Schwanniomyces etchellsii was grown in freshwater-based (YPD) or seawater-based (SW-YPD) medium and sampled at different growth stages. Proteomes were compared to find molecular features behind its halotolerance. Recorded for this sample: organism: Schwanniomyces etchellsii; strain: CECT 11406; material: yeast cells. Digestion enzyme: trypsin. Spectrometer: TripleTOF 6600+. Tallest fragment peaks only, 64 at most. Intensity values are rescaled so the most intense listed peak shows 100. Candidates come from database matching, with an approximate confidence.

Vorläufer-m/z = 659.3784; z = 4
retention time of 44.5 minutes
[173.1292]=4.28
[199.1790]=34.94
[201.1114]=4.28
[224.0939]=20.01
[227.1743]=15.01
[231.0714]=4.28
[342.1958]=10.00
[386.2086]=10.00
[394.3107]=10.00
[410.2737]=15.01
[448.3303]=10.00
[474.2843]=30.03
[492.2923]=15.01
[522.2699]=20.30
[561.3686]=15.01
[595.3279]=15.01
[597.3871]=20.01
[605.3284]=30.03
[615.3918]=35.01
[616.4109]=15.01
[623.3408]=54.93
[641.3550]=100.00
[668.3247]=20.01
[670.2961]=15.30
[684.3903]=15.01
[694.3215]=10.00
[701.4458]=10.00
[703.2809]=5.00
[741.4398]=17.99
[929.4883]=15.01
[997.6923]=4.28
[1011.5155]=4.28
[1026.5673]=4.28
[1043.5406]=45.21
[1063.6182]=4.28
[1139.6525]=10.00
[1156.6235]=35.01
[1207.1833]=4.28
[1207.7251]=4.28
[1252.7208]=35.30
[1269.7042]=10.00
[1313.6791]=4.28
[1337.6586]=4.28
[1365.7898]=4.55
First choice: LIDNLLDKVDLLIIGGGMAFTFKK
Assignment confidence: 90%
Modifications: none
Calculated monoisotopic mass: 2633.4866 Da
Explained intensity: 34%
Bonds covered: 9 of 23
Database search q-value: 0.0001
Measured neutral mass: 2633.484 Da
Order taken from the database: N4-D10, G17-M18, A19-K24
Explained peaks:
741.4398 → y6
929.4883 → y8
1043.5406 → y10
522.2699 → y10(2+)
1156.6235 → y11
386.2086 → y11(3+)
1269.7042 → y12
227.1743 → b2
342.1958 → b3
1139.6525 → b10
1252.7208 → b11
1365.7898 → b12
199.1790 → a2